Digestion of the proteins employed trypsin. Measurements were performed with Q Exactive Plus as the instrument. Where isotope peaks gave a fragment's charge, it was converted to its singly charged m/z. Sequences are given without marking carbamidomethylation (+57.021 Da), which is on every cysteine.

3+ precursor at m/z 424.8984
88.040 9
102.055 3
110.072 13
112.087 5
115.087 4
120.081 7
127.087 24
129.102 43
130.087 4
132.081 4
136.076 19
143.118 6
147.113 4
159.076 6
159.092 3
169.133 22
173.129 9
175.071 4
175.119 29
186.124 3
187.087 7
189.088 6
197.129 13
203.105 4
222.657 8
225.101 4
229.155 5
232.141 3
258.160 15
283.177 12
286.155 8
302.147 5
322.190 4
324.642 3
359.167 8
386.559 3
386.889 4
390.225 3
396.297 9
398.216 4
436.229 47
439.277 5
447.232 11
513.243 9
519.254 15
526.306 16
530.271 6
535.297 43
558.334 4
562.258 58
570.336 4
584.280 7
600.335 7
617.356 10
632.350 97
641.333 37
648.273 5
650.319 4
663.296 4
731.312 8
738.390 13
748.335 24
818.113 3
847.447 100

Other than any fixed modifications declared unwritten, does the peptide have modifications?
No, none to report.

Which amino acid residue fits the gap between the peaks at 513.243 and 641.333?
A gap of 128.090 fits lysine (K), residue mass 128.095.

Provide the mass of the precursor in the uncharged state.
By the relation M = (m/z − 1.00728) × 3, M is 1271.673 Da.

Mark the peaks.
[(88.04, "a1"), (112.09, "imm R-NH3"), (120.08, "imm F"), (175.07, "a2"), (175.12, "y1"), (283.18, "internal PGK"), (359.17, "b3"), (386.56, "y10 3+"), (398.22, "internal SRPG"), (436.23, "y3"), (439.28, "internal RPGK"), (513.24, "b5"), (535.30, "y4"), (632.35, "y5"), (641.33, "b6"), (738.39, "b7")]

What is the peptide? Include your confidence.
DSRPGKPVFNR
Certainty: 0.99